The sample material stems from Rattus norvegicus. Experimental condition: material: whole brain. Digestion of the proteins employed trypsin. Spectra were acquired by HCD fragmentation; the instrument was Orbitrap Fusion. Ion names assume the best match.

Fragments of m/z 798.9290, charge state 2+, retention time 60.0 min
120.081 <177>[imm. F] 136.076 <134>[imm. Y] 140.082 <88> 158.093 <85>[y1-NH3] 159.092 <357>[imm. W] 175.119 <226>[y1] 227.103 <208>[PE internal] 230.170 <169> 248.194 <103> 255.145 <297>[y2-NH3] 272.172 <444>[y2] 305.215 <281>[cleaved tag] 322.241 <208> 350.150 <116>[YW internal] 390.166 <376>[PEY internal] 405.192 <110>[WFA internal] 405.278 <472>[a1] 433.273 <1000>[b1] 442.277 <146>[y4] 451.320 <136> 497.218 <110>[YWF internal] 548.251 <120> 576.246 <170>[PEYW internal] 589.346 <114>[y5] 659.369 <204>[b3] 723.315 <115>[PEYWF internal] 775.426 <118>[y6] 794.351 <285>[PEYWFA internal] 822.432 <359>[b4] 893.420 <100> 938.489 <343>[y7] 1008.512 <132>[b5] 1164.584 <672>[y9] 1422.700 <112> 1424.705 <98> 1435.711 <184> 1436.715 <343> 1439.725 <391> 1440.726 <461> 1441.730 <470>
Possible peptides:
* [+304.2071]-QPEYWFAVPR (99%)
Precursor error: +0.8 ppm; Share of listed intensity explained: 70%; Measured neutral mass: 1595.843 Da; Residues whose order the peaks leave open: P2-E3, A7-V8